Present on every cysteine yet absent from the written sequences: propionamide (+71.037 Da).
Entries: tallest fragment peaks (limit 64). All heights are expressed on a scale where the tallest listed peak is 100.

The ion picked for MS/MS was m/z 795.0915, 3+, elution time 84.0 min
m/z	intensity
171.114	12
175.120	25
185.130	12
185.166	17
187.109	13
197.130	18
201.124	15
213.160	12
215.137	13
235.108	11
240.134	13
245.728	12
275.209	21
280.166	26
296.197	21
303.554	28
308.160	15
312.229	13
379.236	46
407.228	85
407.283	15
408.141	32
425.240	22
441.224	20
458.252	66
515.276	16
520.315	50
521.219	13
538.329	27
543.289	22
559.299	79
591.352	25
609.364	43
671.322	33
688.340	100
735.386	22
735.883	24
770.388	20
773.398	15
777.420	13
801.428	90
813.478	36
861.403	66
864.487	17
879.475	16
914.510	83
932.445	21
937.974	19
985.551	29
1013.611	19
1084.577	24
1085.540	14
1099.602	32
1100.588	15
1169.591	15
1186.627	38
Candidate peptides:
#1 EPVVLAPGTYGLSNALLETPWR [99%]
PTMs: none; Theoretical neutral mass: 2382.2583 Da; Precursor mass error: -2.4 ppm; Backbone bonds with an ion: 14 of 21; Residues the ladder does not order: E1-V4, P7-T9, Y10-G11, P20-W21
Ion assignments: 175.12 (y(1)); 458.25 (y(3)); 559.30 (y(4)); 688.34 (y(5)); 801.43 (y(6)); 914.51 (y(7)); 985.55 (y(8)); 1099.60 (y(9)); 1186.63 (y(10)); 425.24 (b(4)); 538.33 (b(5)); 609.36 (b(6)); 864.49 (b(9)); 1084.58 (b(11)); 441.22 (y(3)-NH3); 671.32 (y(5)-NH3); 1169.59 (y(10)-NH3); 308.16 (b(3)-H2O); 407.23 (b(4)-H2O); 520.32 (b(5)-H2O); 591.35 (b(6)-H2O); 171.11 (int. GL); 185.13 (int. LA); 185.17 (int. VL-CO); 197.13 (int. PV); 201.12 (int. LS); 213.16 (int. VL); 296.20 (int. PVV); 312.23 (int. VVL)

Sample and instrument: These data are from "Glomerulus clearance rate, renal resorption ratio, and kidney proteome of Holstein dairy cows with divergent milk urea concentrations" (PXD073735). The biological material was derived from Bos taurus. Sample conditions: strain: German Holstein; material: kidney cortex and medulla; medium: total mixed ration, 15% crude protein. The enzyme used for digestion was trypsin. Note that the instrument was Q Exactive HF.